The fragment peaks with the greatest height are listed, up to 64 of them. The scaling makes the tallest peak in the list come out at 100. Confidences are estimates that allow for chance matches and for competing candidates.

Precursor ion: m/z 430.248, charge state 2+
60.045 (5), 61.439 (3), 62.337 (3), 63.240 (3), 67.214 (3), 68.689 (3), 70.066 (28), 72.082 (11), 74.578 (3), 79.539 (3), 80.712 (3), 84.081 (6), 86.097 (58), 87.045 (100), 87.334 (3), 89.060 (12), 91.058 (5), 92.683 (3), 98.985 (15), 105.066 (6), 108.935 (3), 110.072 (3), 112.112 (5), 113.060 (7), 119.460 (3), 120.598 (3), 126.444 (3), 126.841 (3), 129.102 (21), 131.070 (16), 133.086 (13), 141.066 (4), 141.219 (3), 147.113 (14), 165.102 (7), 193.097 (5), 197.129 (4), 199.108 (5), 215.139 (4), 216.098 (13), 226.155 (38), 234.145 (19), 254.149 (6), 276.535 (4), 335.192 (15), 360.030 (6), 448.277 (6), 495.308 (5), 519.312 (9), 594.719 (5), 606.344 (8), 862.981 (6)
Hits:
- PVGSALSTK	confident
Modifications: none; Elemental formula: C37H66N10O13; Monoisotopic mass: 858.4811 Da; Explained intensity: 45%; Precursor neutral mass: 858.481 Da; Order taken from the database: P1-V2, S7-T8
Peak annotations: [(147.113, "y(1)+"), (335.192, "y(3)+"), (448.277, "y(4)+"), (519.312, "y(5)+"), (606.344, "y(6)+"), (197.129, "b(2)+"), (254.149, "b(3)+"), (129.102, "y(1)-H2O+"), (226.155, "a(3)+"), (216.098, "GSA internal"), (60.045, "imm. S"), (70.066, "imm. P"), (72.082, "imm. V"), (84.081, "imm. K-NH3"), (86.097, "imm. L/I")]

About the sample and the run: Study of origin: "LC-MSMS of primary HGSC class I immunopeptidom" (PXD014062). The sample material stems from Homo sapiens. Experimental condition: material: ovarian tumor tissue; clinical group: high-grade serous ovarian carcinoma; extract: MHC class I immunoprecipitated peptides (W6/32). Keep in mind that nobody digested this sample with a protease before measuring it. MS used: Q Exactive HF.